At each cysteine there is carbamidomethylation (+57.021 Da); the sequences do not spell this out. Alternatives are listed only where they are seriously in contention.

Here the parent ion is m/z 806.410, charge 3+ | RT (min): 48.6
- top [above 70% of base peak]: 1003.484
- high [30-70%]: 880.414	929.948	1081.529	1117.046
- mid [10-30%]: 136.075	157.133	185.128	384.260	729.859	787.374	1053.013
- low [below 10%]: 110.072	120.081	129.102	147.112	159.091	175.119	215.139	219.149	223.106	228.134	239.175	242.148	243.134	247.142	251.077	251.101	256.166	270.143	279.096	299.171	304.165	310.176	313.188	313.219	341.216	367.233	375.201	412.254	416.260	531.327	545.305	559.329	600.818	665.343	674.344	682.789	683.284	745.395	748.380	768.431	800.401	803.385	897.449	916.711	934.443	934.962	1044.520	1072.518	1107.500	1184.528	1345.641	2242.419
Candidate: ALAGVFVWDEERIQEEELQR
Confidence: very high
Mods: none; Chemical formula: C107H165N29O35; Explained intensity: 83%; Bonds covered: 16 of 19; Observed mass: 2416.208 Da; Order taken from the database: A1-L2, I13-Q14, L18-Q19
Peaks accounted for:
1003.484 y15++
1117.046 y18++
880.414 y13++
1081.529 y17++
929.948 y14++
157.133 a2
185.128 b2
729.859 y11++
1053.013 y16++
384.260 a5
787.374 y12++
243.134 internal EL
313.188 b4
215.139 internal EL-CO
120.081 imm F
228.134 internal AGV
412.254 b5
600.818 y9++
674.344 y5
665.343 y10++
545.305 y4
175.119 y1
375.201 internal AGVF
219.149 internal VF-CO
1044.520 y8
242.148 internal IQ
304.165 internal GVF
416.260 y3
800.401 precursor-H2O+++
803.385 y6
341.216 internal LAGV
559.329 b6
1072.518 y17-H2O++
256.166 b3
159.091 imm W
247.142 internal VF
531.327 a6

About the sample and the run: The sample derives from Homo sapiens. Fragmented using HCD.